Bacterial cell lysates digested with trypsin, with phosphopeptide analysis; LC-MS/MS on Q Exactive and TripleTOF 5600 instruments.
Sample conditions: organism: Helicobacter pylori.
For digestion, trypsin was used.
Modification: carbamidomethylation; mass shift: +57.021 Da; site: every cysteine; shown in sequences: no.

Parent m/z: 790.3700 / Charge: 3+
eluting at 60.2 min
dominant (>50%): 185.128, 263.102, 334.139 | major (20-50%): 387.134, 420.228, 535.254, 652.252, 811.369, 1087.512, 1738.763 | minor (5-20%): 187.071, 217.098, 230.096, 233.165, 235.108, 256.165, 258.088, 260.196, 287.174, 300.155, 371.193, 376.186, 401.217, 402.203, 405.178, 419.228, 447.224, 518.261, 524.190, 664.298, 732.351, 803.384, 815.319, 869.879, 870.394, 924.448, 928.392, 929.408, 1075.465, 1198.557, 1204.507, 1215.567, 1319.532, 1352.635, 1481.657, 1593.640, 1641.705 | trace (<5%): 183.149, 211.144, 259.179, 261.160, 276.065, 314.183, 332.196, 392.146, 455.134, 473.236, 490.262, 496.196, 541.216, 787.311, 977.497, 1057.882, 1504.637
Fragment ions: 260.196 [y2]; 420.228 [y3]; 535.254 [y4]; 664.298 [y5]; 811.369 [y6]; 924.448 [y7]; 1087.512 [y8]; 1215.567 [y9]; 1352.635 [y10]; 1641.705 [y12]; 1738.763 [y13]; 869.879 [y13++]; 185.128 [b2]; 332.196 [b3]; 447.224 [b4]; 518.261 [b5]; 314.183 [b3-H2O]; 419.228 [a4]; 183.149 [int. LP-CO]; 187.071 [int. DA]; 211.144 [int. LP]; 233.165 [int. LF-CO]; 235.108 [int. FD-CO]; 261.160 [int. LF]; 263.102 [int. FD]; 276.065 [int. DC]; 300.155 [int. DAL]; 334.139 [int. FDA]; 376.186 [int. LFD]; 387.134 [int. PCE]; 392.146 [int. FED]; 524.190 [int. PCEH]; 652.252 [int. PCEHQ]; 815.319 [int. PCEHQY]
Plausible peptides: {"ALFDALPCEHQYLFEDCLK": "near certain"}
Modified residues: only the fixed ones
Chemical formula: C107H157N25O32S2
Theoretical neutral mass: 2368.0868 Da
Intensity explained: 74%
Backbone bonds with an ion: 15 of 18
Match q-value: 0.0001
Protein match: Flavin-dependent thymidylate synthase (thyX, A0A7K1NZK2)
Protein positions: 212-230
Precursor neutral mass: 2368.088 Da